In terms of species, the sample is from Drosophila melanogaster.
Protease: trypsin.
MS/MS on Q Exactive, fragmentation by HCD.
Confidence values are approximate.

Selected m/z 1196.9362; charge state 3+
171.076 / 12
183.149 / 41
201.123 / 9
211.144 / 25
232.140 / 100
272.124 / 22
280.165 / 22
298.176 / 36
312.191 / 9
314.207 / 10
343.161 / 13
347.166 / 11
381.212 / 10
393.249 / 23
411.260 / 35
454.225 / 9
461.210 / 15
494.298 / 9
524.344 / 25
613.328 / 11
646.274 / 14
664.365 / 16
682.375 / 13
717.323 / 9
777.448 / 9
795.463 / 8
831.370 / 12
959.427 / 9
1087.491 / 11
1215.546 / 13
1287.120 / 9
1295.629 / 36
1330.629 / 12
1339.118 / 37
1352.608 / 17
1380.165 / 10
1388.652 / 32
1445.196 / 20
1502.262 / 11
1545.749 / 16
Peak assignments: y2 +GR at 232.140 | y3 +N[Deamidated] at 347.166 | y5 +GG at 461.210 | y8 +AGQ at 717.323 | y9 +N at 831.370 | y10 +Q at 959.427 | y11 +Q at 1087.491 | y12 +Q at 1215.546 | y13 +H at 1352.608 | y24 2+ at 1295.629 | y25 2+ +S at 1339.118 | y26 2+ +V at 1388.652 | y27 2+ +I at 1445.196 | y24-NH3 2+ at 1287.120 | y25-NH3 2+ at 1330.629 | y26-NH3 2+ at 1380.165 | b2-H2O at 171.076 | b3-H2O at 272.124 | b7-H2O at 682.375 | b8-H2O at 795.463 | int(PI-CO) at 183.149 | int(IS) at 201.123 | int(PI) at 211.144 | int(PIS-H2O) at 280.165 | int(PIS) at 298.176 | int(TPI) at 312.191 | int(ISL) at 314.207 | int(PISL) at 411.260 | int(PISLI) at 524.344
Suggested sequence: STTPISLIVSPTAELTQQQQLHQQQNAGQGGN[Deamidated]GR
How sure: 90%
PTMs: deamidation on N32 | Elemental formula: C149H246N48O55 | Calculated mass: 3587.7928 Da | Matched intensity: 81% | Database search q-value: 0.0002 | From protein: Trailer hitch, isoform H (tral, M9PF20) | Taxon: Drosophila melanogaster